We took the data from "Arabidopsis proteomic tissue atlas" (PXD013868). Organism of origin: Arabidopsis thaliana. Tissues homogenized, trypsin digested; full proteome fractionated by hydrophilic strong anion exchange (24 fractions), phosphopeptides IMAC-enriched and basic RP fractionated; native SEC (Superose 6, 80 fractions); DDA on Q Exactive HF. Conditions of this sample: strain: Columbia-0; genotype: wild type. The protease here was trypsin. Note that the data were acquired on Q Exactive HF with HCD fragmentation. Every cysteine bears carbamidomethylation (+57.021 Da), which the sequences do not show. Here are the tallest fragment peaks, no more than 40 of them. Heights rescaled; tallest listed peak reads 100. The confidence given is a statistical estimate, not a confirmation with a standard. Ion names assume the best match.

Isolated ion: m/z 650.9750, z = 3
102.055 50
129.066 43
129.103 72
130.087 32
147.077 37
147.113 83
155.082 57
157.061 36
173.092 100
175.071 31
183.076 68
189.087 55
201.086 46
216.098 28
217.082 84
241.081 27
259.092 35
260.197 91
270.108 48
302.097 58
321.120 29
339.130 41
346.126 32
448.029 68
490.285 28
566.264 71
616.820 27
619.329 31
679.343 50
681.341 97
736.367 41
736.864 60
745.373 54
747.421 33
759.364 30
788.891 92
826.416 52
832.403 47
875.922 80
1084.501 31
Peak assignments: 102.06 a1, 129.10 y1-H2O, 130.09 y1-NH3, 147.08 int SS-CO, 147.11 y1, 157.06 int SS-H2O, 173.09 a2, 175.07 int SS, 183.08 b2-H2O, 201.09 b2, 216.10 int SQ, 241.08 int EE-H2O, 259.09 int EE, 260.20 y2, 270.11 b3-H2O, 490.29 y4, 616.82 y10 2+, 619.33 y5, 681.34 y11 2+, 736.37 y12-H2O 2+, 736.86 y12-NH3 2+, 745.37 y12 2+, 747.42 y6, 788.89 y13 2+, 832.40 y14 2+, 875.92 y15 2+
Sequences that fit: {"EASSSQEENEIKETEIK": "99%"}
Modifications: none
Molecular formula: C79H131N21O36
Calculated mass: 1949.9066 Da
Precursor error: -1.7 ppm
Explained intensity: 66%
Cleavages seen: 11 of 16
Precursor neutral mass: 1949.903 Da